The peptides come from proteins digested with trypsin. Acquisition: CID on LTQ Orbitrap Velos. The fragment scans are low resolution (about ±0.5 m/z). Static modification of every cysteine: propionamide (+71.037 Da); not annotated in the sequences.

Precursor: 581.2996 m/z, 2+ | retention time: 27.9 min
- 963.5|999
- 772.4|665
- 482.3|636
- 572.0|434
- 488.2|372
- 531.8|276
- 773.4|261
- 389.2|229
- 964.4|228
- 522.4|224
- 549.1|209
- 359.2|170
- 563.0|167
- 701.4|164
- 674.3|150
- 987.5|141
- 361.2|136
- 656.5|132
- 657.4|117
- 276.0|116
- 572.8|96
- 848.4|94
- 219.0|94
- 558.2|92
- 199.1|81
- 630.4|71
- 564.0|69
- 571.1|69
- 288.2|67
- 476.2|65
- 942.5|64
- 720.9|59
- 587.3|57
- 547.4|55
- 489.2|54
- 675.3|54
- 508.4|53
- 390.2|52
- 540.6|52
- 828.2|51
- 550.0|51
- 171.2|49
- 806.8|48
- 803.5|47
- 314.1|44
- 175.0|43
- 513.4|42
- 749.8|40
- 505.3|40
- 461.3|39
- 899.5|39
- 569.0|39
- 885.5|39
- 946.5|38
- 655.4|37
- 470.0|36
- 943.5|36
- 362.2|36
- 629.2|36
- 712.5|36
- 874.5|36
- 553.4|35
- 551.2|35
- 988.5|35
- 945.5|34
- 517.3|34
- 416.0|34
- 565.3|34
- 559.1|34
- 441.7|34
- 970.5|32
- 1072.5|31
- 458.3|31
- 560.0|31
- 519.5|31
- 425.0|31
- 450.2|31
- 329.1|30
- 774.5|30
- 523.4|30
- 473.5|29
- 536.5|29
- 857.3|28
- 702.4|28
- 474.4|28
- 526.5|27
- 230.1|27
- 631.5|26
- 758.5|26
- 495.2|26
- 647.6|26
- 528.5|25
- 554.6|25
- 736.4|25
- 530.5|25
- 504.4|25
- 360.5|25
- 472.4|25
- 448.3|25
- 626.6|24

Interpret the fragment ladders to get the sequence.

With a charge of 2+, the precursor at m/z 581.2996 amounts to 1160.585 Da as a neutral molecule.

In the y series, reading runs from the C-terminus and begins at water plus a proton (19.018):
y1 175.0: +156.0 = R
y2 288.2: +113.2 = L/I
y3 359.2: +71.0 = A
y4 488.2: +129.0 = E
y5 587.3: +99.1 = V
y6 701.4: +114.1 = N
y7 848.4: +147.0 = possibly F, or M(+15.99)
y8 963.5: +115.1 = D
From the last y ion to the intact peptide (MH+): 198.1 = a gap, perhaps P + T, or V + V

b fragments, read from the N-terminus, starting with one proton (1.007):
b2 199.1: +198.1 = a gap, perhaps P + T, or V + V
b3 314.1: +115.0 = D
b 674.3: +360.2 = a gap, perhaps C(+71.04) + W
b 987.5: +313.2 = residues left unassigned
Interval from the last b ion to the full peptide (MH+ less H2O): 156.1 = R

These steps get as far as {198.1}D{147.0}NVEALR, leaving the gaps open. L is written for L/I.

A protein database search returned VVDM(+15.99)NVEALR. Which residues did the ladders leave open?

- VV: calculated 198.137, observed 198.1
- M(+15.99): calculated 147.035, observed 147.0
Whole peptide: calculated 1160.586 Da, measured 1160.585.

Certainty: almost certain, 99%
Marked peaks: 171.2 (a_2) | 175.0 (y_1) | 199.1 (b_2) | 288.2 (y_2) | 314.1 (b_3) | 359.2 (y_3) | 482.3 (y_8²⁺) | 488.2 (y_4) | 489.2 (y_4 13C) | 531.8 (y_9²⁺) | 558.2 (b_5-NH3) | 559.1 (b_5-NH3 13C) | 572.0 (p-H2O²⁺) | 587.3 (y_5) | 674.3 (b_6) | 675.3 (b_6 13C) | 701.4 (y_6) | 702.4 (y_6 13C) | 848.4 (y_7) | 857.3 (b_8-NH3) | 945.5 (y_8-H2O) | 963.5 (y_8) | 964.4 (y_8 13C) | 970.5 (b_9-NH3) | 987.5 (b_9) | 988.5 (b_9 13C)